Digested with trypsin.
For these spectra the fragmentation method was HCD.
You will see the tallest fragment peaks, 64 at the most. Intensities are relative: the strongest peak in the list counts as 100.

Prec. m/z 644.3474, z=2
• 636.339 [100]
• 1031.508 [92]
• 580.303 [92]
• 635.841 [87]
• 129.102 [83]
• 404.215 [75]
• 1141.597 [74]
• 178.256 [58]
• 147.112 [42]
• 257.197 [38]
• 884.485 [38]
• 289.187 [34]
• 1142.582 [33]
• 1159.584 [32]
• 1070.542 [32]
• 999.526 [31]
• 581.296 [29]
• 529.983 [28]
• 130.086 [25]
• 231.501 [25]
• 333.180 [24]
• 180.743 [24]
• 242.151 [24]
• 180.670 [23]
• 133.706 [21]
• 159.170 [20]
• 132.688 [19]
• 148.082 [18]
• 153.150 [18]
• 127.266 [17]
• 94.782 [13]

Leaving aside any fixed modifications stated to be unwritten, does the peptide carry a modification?
Nope.

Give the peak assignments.
- y1, 147.112
- y3, 289.187
- y4, 404.215
- y9, 1031.508
- y10, 1159.584
- y10++, 580.303
- b2, 257.197
- b7, 884.485
- b8, 999.526
- b9, 1070.542
- b10, 1141.597
- y1-H2O, 129.102
- y1-NH3, 130.086
- y10-NH3, 1142.582
- prec-NH3++, 635.841
- internal-QL, 242.151
- prec-NH3++ iso1, 636.339

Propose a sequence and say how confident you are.
KKEQQLEDAAK
Confidence in the match: confident, 99%
Lower-ranked matches: n/a

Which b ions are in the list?
b2, b7, b8, b9 and b10.

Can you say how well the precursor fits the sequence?
That is an error of -2.2 ppm, since the calculated m/z is 644.3488.

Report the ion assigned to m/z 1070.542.
m/z 1070.542 = b9; the first 9 residues (KKEQQLEDA), charge 1+.

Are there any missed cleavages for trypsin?
It contains 2, located after K1 and K2.